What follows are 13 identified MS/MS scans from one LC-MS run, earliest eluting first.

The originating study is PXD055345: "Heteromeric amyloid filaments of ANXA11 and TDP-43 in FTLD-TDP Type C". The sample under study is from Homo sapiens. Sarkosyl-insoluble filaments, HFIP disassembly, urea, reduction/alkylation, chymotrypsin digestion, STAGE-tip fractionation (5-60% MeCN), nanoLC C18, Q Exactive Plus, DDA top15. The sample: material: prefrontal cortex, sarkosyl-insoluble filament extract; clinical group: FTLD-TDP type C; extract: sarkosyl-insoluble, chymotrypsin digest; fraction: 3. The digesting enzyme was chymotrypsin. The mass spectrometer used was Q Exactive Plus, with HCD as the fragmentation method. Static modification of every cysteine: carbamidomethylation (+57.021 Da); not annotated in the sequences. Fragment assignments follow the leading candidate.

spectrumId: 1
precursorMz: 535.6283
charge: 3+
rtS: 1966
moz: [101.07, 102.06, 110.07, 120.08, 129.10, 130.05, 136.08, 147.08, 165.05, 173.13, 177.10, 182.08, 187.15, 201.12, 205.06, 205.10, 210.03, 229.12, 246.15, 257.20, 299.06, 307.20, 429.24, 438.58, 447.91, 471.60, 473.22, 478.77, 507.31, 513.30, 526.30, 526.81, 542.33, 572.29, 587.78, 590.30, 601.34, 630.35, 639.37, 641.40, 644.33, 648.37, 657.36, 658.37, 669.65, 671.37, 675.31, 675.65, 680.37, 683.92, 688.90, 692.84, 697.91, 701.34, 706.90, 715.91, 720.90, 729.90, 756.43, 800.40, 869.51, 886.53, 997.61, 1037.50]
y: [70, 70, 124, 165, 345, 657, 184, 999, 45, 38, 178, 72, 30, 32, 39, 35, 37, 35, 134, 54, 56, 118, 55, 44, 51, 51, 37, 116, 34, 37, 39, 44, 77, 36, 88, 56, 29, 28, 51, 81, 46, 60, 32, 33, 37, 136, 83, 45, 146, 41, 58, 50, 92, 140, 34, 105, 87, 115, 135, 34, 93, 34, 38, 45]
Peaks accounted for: 101.07 Imm-Q, 129.10 b2++, 130.05 y1-NH3, 147.08 y1, 173.13 internal TV-CO, 201.12 internal TV, 205.06 internal GM(+15.99), 229.12 y2-NH3, 246.15 y2, 257.20 b2, 429.24 b4, 542.33 b5, 601.34 b11++, 641.40 b6, 671.37 b13-H2O++, 680.37 b13++, 720.90 b14-H2O++, 729.90 b14++, 756.43 b7, 869.51 b8, 997.61 b9
Best hit: KKGDIVDIKGM(+15.99)GTVQ (confidence 99%)
Modified residues: oxidation on M11
Elemental formula: C68H121N19O23S
Backbone bonds with an ion: 10 of 14
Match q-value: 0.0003
Cleavage: one end was not made by the enzyme
Order not shown by the fragments: G3-D4, G10-M11, G12-T13

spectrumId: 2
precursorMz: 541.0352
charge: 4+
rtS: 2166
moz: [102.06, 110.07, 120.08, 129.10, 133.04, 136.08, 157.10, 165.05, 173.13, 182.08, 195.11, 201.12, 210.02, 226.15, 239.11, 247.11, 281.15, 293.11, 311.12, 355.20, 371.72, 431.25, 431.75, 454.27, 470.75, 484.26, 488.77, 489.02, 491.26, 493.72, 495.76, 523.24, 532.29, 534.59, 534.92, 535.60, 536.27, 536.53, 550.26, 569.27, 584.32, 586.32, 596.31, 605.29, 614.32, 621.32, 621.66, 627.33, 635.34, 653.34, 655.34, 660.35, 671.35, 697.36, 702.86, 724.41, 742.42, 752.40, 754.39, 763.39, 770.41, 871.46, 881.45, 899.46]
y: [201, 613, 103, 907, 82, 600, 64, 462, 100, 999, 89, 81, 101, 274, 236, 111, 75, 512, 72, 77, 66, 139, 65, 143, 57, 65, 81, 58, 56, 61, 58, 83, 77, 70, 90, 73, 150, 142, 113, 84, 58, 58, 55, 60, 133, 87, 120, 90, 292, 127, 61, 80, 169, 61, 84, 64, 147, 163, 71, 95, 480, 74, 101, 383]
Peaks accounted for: 102.06 Imm-E, 110.07 Imm-H, 133.04 Imm-C(cam), 136.08 Imm-Y, 182.08 y1, 239.11 b2, 281.15 y2, 355.20 internal PKE, 454.27 internal PKEV, 493.72 b9++, 536.27 precursor-H2O++++, 536.53 precursor-NH3++++, 550.26 b10++, 569.27 b6, 584.32 b16+++, 627.33 b17+++, 635.34 y5, 655.34 b12-NH3++, 660.35 b18+++, 697.36 b7, 754.39 b14-H2O++, 763.39 y6
Best hit: HTVSGSKCEIKVAQPKEVY selected as M+1 (confidence 99%)
Modified residues: only the fixed ones
Elemental formula: C94H154N26O30S
Backbone bonds with an ion: 10 of 18
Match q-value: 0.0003
Order not shown by the fragments: H1-T2, V3-S6, C8-E9, K11-A13, P15-K16

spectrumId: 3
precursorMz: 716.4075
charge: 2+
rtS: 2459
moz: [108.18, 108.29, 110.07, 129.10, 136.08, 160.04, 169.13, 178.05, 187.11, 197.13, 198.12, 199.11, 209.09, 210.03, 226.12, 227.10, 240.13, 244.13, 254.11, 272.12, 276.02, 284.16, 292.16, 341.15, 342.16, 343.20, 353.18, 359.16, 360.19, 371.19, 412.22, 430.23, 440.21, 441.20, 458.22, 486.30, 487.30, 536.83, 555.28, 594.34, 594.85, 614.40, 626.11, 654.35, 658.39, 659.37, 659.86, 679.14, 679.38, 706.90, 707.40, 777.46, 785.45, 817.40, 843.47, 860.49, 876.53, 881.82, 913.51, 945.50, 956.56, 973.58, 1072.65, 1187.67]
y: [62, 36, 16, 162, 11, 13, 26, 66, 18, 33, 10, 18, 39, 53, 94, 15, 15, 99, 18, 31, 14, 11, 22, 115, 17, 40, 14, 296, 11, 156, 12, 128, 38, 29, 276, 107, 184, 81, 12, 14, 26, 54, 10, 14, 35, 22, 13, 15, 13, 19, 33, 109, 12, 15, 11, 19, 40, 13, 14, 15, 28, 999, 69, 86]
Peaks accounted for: 136.08 Imm-Y, 169.13 internal VP-CO, 197.13 internal VP, 226.12 b2-H2O, 227.10 b2-NH3, 244.13 b2, 292.16 internal YK, 341.15 b3-H2O, 343.20 internal KDV, 359.16 b3, 360.19 internal PVY, 430.23 a4, 440.21 b4-H2O, 441.20 b4-NH3, 458.22 b4, 486.30 y4, 487.30 y8++, 536.83 y9++, 555.28 b5, 594.34 y10++, 594.85 y10++ isotope, 614.40 y5, 658.39 y11++, 706.90 precursor-H2O++, 707.40 precursor-NH3++, 777.46 y6, 817.40 b7, 876.53 y7, 945.50 b8, 956.56 y8-NH3, 973.58 y8, 1072.65 y9, 1187.67 y10
Best hit: DKDVPVYKPRTL selected as M+1 (confidence 99%)
Modified residues: none
Elemental formula: C65H107N17O19
Backbone bonds with an ion: 8 of 11
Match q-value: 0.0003
Order not shown by the fragments: P9-L12

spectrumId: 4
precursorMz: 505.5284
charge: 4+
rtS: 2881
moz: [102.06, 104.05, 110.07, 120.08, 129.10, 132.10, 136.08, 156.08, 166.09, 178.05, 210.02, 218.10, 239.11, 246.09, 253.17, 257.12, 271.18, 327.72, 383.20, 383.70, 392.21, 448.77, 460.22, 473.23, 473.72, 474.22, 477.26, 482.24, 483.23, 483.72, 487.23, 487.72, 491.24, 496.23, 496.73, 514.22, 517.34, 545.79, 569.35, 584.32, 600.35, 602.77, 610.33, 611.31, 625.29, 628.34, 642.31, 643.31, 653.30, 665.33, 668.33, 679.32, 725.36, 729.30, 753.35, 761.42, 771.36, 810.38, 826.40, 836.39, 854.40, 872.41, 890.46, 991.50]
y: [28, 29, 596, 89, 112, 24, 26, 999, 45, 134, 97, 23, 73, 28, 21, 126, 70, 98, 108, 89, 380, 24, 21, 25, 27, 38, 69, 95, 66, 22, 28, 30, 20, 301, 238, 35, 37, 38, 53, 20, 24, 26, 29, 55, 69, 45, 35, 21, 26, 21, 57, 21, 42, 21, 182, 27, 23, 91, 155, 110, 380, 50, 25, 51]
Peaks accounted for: 102.06 Imm-E, 104.05 Imm-M, 132.10 y1, 517.34 y4, 545.79 y9++, 569.35 b6, 611.31 y10++, 668.33 y11++, 761.42 y6, 890.46 y7, 991.50 y8
Best hit: GRKGVAINMVTEEDKRTL selected as M+2 (confidence 90%)
Modified residues: none
Elemental formula: C84H149N27O28S
Backbone bonds with an ion: 9 of 17
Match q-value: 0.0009
Order not shown by the fragments: G1-A6, E13-D14, K15-T17

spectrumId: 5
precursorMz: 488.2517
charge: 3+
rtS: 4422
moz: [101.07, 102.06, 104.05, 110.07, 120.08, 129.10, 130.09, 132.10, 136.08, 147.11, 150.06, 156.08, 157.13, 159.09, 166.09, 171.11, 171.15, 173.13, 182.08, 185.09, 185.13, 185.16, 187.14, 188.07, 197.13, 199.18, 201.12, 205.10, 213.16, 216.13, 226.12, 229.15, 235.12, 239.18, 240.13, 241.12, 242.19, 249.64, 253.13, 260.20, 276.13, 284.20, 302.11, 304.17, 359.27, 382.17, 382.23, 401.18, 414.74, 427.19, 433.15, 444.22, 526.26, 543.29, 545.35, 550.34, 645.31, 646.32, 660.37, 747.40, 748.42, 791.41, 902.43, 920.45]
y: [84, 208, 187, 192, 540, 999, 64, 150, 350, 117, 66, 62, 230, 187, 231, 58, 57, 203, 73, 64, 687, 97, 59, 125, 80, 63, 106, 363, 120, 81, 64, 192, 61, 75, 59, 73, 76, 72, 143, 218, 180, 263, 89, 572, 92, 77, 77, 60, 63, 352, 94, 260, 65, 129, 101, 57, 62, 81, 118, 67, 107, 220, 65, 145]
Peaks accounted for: 102.06 Imm-E, 104.05 Imm-M, 129.10 y1-H2O, 130.09 y1-NH3, 147.11 y1, 159.09 Imm-W, 216.13 b2, 242.19 y2-H2O, 260.20 y2, 359.27 y3, 401.18 internal DWV, 427.19 b4-NH3, 433.15 internal MDW, 444.22 b4, 526.26 b5-NH3, 543.29 b5, 545.35 y4, 660.37 y5, 791.41 y6, 920.45 y7
Best hit: KSNNVEMDWVLK (confidence 99%)
Modified residues: none
Elemental formula: C64H103N17O20S
Backbone bonds with an ion: 9 of 11
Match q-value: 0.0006
Cleavage: one end was not made by the enzyme
Order not shown by the fragments: K1-S2

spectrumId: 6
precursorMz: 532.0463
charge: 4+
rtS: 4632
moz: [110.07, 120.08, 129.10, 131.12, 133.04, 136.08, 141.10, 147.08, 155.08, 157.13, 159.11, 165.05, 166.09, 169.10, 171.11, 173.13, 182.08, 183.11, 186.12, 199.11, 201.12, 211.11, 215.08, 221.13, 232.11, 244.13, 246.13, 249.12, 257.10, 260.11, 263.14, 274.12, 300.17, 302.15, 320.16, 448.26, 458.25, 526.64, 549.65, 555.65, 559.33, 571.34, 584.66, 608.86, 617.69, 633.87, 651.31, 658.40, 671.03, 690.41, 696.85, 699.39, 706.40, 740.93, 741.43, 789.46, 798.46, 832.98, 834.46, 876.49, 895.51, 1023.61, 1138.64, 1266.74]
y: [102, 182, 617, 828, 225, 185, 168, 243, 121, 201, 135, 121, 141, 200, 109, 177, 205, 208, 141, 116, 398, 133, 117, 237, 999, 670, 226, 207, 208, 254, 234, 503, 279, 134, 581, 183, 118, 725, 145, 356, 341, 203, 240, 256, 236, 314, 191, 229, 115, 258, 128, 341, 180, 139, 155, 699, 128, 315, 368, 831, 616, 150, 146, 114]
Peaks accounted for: 133.04 Imm-C(cam), 246.13 a2, 274.12 b2, 302.15 y2, 448.26 y7++, 458.25 y3, 526.64 y13+++, 555.65 y14+++, 571.34 y4, 584.66 y15+++, 617.69 y16+++, 633.87 y10++, 671.03 y17+++, 690.41 y11++, 699.39 y5, 740.93 y12++, 741.43 y12++ isotope, 789.46 y13++, 798.46 y6, 832.98 y14++, 876.49 y15++, 895.51 y7, 1023.61 y8, 1138.64 y9, 1266.74 y10
Best hit: LCVSSPTIKDKPVQIRPW selected as M+1 (confidence 99%)
Modified residues: only the fixed ones
Elemental formula: C96H158N26O26S
Backbone bonds with an ion: 16 of 17
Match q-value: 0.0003
Order not shown by the fragments: P17-W18

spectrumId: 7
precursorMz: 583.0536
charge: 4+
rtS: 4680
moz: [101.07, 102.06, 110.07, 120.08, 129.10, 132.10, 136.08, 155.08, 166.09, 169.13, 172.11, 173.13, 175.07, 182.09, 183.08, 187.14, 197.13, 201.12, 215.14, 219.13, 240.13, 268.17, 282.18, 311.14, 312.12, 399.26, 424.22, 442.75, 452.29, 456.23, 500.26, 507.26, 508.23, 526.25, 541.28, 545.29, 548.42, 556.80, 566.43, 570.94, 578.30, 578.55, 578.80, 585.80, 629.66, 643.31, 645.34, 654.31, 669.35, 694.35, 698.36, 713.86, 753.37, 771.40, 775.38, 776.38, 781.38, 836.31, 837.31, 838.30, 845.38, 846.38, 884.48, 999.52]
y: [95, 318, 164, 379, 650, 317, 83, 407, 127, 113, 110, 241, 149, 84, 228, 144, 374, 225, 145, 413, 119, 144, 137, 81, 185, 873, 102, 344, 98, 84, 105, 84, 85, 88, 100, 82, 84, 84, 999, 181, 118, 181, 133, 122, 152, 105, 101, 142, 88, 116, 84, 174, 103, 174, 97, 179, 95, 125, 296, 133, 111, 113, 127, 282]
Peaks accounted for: 101.07 a1, 102.06 Imm-E, 110.07 Imm-H, 132.10 y1, 172.11 a2, 182.09 b2-H2O, 183.08 b2-NH3, 201.12 y2-H2O, 219.13 y2, 311.14 b3-H2O, 312.12 b3-NH3, 424.22 b4-H2O, 442.75 y8++, 456.23 b8-H2O++, 500.26 y9++, 526.25 b5-NH3, 556.80 y10++, 578.30 precursor-H2O++++, 578.55 precursor-NH3++++, 578.80 precursor-NH3++++ isotope, 629.66 y17+++, 643.31 y6, 654.31 b6-H2O, 713.86 b13-H2O++, 771.40 y7, 884.48 y8, 999.52 y9
Best hit: QAELTEKESSLIDLKEHASSL selected as M+1 (confidence 90%)
Modified residues: none
Elemental formula: C99H166N26O38
Backbone bonds with an ion: 8 of 20
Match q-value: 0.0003
Order not shown by the fragments: Q1-L4, T5-L11, E16-S19

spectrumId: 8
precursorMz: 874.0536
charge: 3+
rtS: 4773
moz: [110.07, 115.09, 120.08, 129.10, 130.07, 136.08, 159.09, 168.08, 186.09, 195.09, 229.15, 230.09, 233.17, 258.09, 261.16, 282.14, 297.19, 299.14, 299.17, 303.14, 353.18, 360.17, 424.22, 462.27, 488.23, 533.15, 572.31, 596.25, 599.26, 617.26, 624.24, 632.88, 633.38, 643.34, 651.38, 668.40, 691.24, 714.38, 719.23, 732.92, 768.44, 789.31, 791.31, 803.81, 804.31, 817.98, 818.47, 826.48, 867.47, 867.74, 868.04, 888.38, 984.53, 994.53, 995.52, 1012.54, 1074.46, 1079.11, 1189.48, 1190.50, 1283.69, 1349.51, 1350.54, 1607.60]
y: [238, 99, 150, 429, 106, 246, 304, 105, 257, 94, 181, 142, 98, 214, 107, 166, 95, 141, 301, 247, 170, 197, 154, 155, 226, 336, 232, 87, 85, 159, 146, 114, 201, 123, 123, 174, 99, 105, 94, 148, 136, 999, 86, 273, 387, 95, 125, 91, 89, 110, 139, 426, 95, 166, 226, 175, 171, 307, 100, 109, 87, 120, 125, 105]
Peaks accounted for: 110.07 Imm-H, 120.08 Imm-F, 159.09 Imm-W, 168.08 b2-H2O, 186.09 b2, 195.09 internal GH, 230.09 internal PC-CO, 258.09 internal PC, 282.14 b3-NH3, 299.17 b3, 303.14 y2, 353.18 b4-NH3, 360.17 y3, 424.22 b5-NH3, 488.23 y5, 533.15 internal PCCD, 599.26 y6-H2O, 617.26 y6, 651.38 b7-NH3, 668.40 b7, 719.23 internal PCCDW, 789.31 y8, 803.81 y14++, 804.31 y14++ isotope, 826.48 b9, 888.38 y9, 994.53 b11-H2O, 995.52 b11-NH3, 1012.54 b11, 1074.46 y10, 1189.48 y11, 1349.51 y12
Best hit: QGIAAKVGTGEPCCDWVGDEGAGHF selected as M+2 (confidence 99%)
Modified residues: only the fixed ones
Elemental formula: C111H164N32O38S2
Backbone bonds with an ion: 14 of 24
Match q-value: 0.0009
Order not shown by the fragments: Q1-G2, A4-V7, G8-T9, G10-E11, P12-C13, G18-D19, G21-A22, H24-F25

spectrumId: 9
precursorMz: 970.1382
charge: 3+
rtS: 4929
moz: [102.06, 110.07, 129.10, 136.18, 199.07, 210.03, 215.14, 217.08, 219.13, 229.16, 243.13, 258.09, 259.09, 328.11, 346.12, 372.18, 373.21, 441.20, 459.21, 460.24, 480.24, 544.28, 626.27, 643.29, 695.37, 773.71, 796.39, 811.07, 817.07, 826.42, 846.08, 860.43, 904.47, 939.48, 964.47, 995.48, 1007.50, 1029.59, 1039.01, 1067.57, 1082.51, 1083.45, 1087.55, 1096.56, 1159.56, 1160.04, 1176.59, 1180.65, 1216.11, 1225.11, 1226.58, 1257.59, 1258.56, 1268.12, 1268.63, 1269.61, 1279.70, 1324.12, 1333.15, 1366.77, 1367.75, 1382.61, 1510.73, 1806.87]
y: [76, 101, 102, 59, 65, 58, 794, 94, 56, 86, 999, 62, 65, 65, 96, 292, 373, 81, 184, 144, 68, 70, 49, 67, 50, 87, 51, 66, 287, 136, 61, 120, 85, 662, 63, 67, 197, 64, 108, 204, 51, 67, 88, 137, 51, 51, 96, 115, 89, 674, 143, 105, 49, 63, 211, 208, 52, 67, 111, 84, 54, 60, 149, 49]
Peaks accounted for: 102.06 Imm-E, 110.07 Imm-H, 199.07 internal ES-H2O, 215.14 a2, 217.08 internal ES, 219.13 y2, 243.13 b2, 258.09 internal PC, 259.09 internal EE, 328.11 internal EES-H2O, 346.12 internal EES, 372.18 b3, 373.21 y4, 441.20 b4-H2O, 459.21 b4, 460.24 y5, 480.24 internal PPLGD, 643.29 internal PCGSQI, 939.48 y10, 1067.57 y11, 1087.55 y22-H2O++, 1096.56 y22++, 1176.59 y23++, 1180.65 y12, 1216.11 y24-H2O++, 1225.11 y24++, 1268.12 b24++, 1268.63 y25++, 1279.70 y13, 1324.12 y26-H2O++, 1333.15 y26++, 1366.77 y14
Best hit: LEESPCGSQISSEHSVIKPPLGDSPGSL selected as M+1 (confidence 90%)
Modified residues: only the fixed ones
Elemental formula: C123H199N33O46S
Backbone bonds with an ion: 13 of 27
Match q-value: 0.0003
Order not shown by the fragments: L1-E2, G7-H14, P19-D23, P25-G26, S27-L28

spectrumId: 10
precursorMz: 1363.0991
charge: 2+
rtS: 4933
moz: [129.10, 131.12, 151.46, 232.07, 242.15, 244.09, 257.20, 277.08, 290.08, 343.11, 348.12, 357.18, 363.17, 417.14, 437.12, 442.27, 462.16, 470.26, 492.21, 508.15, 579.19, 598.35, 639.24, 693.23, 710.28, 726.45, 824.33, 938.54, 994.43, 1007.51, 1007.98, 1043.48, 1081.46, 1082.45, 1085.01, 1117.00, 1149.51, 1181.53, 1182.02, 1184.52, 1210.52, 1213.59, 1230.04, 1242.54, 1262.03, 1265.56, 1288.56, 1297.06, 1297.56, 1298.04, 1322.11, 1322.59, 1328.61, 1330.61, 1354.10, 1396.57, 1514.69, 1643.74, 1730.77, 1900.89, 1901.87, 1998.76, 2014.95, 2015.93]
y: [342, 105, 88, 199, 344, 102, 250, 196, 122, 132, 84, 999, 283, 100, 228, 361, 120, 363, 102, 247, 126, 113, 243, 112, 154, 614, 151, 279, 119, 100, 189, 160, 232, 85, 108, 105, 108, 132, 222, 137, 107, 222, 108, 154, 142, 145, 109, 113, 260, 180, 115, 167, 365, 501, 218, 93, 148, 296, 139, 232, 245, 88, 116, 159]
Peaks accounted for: 232.07 internal CA, 242.15 b2, 244.09 internal QD, 257.20 internal KK, 277.08 internal M(+15.99)E, 290.08 internal EC, 348.12 internal AM(+15.99)E, 357.18 b3, 363.17 y3, 417.14 internal DDW, 437.12 internal M(+15.99)EC, 442.27 a4, 462.16 internal NAM(+15.99)E, 470.26 b4, 492.21 y4, 508.15 internal AM(+15.99)EC, 598.35 b5, 639.24 y5, 710.28 y6, 726.45 b6, 824.33 y7, 938.54 b8, 994.43 y9, 1007.98 b17++, 1043.48 b18++, 1081.46 y10, 1117.00 b19++, 1181.53 b20++, 1182.02 b20++ isotope, 1184.52 y20++, 1210.52 y11, 1213.59 b10, 1288.56 b22-NH3++, 1297.06 b22++, 1297.56 y22-NH3++, 1328.61 b11, 1330.61 precursor-CH4SO++, 1354.10 precursor-NH3++, 1396.57 y12, 1514.69 b12, 1643.74 b13, 1730.77 b14, 1900.89 b16, 1998.76 y17, 2014.95 b17
Best hit: LQDIKKPDCDDWESGLNAM(+15.99)ECAL selected as M+1 (confidence 99%)
Modified residues: oxidation on M19
Elemental formula: C113H178N30O42S3
Backbone bonds with an ion: 17 of 22
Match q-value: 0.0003
Order not shown by the fragments: L1-Q2, P7-D8, C9-D10, G15-L16, C21-A22

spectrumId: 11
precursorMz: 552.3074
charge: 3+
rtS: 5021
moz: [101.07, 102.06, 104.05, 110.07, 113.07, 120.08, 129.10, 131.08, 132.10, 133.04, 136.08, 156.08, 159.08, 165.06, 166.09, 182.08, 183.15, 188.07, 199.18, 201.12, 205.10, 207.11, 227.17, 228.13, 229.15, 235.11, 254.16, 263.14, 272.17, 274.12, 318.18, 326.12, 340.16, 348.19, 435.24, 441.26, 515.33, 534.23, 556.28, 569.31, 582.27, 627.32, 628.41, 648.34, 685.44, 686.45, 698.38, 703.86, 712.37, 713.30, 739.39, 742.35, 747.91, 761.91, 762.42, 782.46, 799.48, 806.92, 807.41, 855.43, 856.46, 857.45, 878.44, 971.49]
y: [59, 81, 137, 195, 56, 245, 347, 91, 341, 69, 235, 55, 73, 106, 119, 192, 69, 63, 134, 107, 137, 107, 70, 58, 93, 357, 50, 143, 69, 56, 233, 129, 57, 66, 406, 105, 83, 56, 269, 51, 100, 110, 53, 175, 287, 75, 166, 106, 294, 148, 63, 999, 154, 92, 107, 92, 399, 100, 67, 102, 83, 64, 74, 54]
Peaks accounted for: 101.07 Imm-Q, 132.10 y1, 441.26 b4, 515.33 y4, 556.28 b5, 627.32 b6, 628.41 y5, 648.34 b12++, 685.44 y6, 703.86 b13-NH3++, 712.37 b13++, 742.35 b7, 761.91 b14++, 782.46 y7-NH3, 799.48 y7, 855.43 b8
Best hit: RQGVDADINGLRQVL selected as M+1 (confidence 99%)
Modified residues: none
Elemental formula: C69H120N24O23
Backbone bonds with an ion: 11 of 14
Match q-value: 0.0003
Order not shown by the fragments: R1-V4

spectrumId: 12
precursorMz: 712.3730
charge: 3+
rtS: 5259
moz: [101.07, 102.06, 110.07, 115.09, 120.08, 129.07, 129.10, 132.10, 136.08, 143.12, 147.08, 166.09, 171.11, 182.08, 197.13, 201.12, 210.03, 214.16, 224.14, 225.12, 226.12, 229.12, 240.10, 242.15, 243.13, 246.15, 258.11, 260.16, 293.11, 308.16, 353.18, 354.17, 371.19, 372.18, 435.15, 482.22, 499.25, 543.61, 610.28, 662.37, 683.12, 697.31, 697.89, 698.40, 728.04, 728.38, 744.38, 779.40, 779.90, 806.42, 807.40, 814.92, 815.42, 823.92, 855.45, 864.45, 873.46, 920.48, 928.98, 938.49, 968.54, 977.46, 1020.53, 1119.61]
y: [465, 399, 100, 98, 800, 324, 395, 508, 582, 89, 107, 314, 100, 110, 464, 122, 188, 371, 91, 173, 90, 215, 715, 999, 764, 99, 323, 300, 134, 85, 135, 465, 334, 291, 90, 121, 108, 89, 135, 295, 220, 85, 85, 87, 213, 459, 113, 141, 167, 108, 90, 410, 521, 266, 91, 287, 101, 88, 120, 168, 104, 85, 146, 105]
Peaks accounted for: 101.07 a1, 102.06 Imm-E, 132.10 y1, 136.08 Imm-Y, 143.12 internal AV-CO, 171.11 internal AV, 201.12 internal VE-CO, 214.16 a2, 224.14 b2-H2O, 225.12 b2-NH3, 229.12 internal VE, 240.10 internal EQ-H2O, 242.15 b2, 243.13 y2-NH3, 258.11 internal EQ, 260.16 y2, 293.11 internal EY, 353.18 b3-H2O, 354.17 b3-NH3, 371.19 b3, 372.18 y3-NH3, 482.22 b4-NH3, 499.25 b4, 610.28 b5-NH3, 697.31 b6-NH3, 744.38 b12-NH3++, 779.40 b13-H2O++, 779.90 b13-NH3++, 814.92 b14-H2O++, 815.42 b14-NH3++, 823.92 b14++, 864.45 b15-H2O++, 873.46 b15++, 928.98 b16-H2O++
Best hit: QLEQQSKLKEYEAAVEQL selected as M+1 (confidence 90%)
Modified residues: none
Elemental formula: C93H152N24O33
Backbone bonds with an ion: 7 of 17
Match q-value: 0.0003
Order not shown by the fragments: Q1-L2, Q5-A14

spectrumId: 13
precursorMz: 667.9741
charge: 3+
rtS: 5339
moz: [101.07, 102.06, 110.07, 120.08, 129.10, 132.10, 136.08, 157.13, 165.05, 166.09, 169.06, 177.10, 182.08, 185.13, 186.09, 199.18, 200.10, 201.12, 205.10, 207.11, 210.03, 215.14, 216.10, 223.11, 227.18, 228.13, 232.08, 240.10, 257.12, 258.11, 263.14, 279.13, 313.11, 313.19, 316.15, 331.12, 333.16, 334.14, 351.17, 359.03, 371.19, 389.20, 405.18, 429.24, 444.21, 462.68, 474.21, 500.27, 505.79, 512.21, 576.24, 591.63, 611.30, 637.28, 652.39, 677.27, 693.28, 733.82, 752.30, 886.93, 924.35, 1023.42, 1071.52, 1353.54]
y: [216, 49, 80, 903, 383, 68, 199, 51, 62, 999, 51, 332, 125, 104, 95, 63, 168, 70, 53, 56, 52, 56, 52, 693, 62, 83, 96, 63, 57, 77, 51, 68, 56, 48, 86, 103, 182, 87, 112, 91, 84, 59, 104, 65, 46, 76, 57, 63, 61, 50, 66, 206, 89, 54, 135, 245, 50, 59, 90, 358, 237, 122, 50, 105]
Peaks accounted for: 101.07 Imm-Q, 120.08 Imm-F, 136.08 Imm-Y, 157.13 internal LA-CO, 166.09 y1, 185.13 internal LA, 186.09 internal QG, 199.18 internal IL-CO, 200.10 internal AQ, 205.10 y2-H2O, 216.10 internal QS, 223.11 y2, 227.18 internal IL, 228.13 internal VQ, 232.08 b2, 257.12 internal AQG, 313.11 internal QSD-H2O, 313.19 internal LAQ, 331.12 internal QSD, 333.16 y3-H2O, 334.14 y3-NH3, 351.17 y3, 405.18 y4-NH3, 429.24 internal SDIL, 444.21 internal QSDI, 462.68 b8++, 474.21 b4, 512.21 b9++, 576.24 b10++, 637.28 b5, 677.27 b12++, 733.82 b13++, 924.35 b8, 1023.42 b9, 1353.54 b12
Best hit: ACKNYDGDVQSDILAQGF selected as M+1 (confidence 99%)
Modified residues: only the fixed ones
Elemental formula: C85H129N23O31S
Backbone bonds with an ion: 11 of 17
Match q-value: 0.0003
Order not shown by the fragments: A1-C2, K3-N4, D6-D8, S11-D12, L14-A15